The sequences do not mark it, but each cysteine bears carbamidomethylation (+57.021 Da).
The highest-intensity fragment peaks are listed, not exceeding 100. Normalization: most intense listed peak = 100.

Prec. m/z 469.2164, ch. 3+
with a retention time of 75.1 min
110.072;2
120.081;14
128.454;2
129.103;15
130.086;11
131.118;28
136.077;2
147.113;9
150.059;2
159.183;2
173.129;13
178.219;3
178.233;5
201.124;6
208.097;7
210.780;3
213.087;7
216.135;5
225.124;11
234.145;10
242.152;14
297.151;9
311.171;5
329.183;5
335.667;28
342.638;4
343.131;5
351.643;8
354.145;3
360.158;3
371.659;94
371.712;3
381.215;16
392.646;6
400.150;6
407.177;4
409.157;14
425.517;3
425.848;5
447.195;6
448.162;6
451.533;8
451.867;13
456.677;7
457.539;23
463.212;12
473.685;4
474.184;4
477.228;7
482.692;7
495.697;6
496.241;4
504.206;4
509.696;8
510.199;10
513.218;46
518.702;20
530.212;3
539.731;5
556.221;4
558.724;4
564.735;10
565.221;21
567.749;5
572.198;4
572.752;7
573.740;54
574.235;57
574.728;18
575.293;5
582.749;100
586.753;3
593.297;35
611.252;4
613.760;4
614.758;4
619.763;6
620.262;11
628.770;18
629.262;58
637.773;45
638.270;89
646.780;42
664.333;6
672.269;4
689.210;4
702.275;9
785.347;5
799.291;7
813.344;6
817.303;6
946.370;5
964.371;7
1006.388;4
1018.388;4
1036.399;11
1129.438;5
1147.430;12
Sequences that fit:
* LQSLFDAPDFSK with a calcium ion in place of two protons (+37.947 Da); the site is not settled (0.90)
From protein: Pigment epithelium-derived factor (SERPINF1, Q95121)
Position in protein: 332-343
Protein's organism: Bos taurus
Observed mass: 1404.627 Da
Peak annotations: 582.749: y10++, 638.270: y11-NH3++, 574.235: y10-NH3++, 573.740: y10-H2O++, 637.773: y11-H2O++, 646.780: y11++, 593.297: y5, 381.215: y3, 129.103: y1-H2O, 120.081: imm. F, 242.152: b2, 409.157: y7++, 173.129: int. SL-CO, 463.212: precursor-H2O+++, 130.086: y1-NH3, 225.124: b2-NH3, 234.145: y2, 297.151: y5++, 147.113: y1, 213.087: int. PD, 482.692: y8++, 964.371: y8, 799.291: y7-H2O, 817.303: y7, 201.124: int. SL, 400.150: y7-H2O++, 664.333: y6, 813.344: b7, 311.171: b3-H2O, 946.370: y8-H2O, 329.183: b3, 216.135: y2-H2O, 474.184: y8-H2O++ isotope, 496.241: y4, 473.685: y8-H2O++, 360.158: int. PDF

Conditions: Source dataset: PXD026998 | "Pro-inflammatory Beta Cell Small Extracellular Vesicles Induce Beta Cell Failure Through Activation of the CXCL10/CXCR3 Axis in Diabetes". The sample comes from Mus musculus. Pelleted small EVs lysed in 2% SDS, BCA quantified, trypsin digested overnight; nanoLC-MS/MS on Orbitrap Fusion Lumos in data-dependent mode; MaxQuant/Andromeda search against mouse SwissProt, label-free with match between runs. The sample: strain: MIN6; material: small extracellular vesicles from beta cells. Proteins were subjected to digestion with trypsin. Instrument: Orbitrap Fusion Lumos; fragmentation: HCD.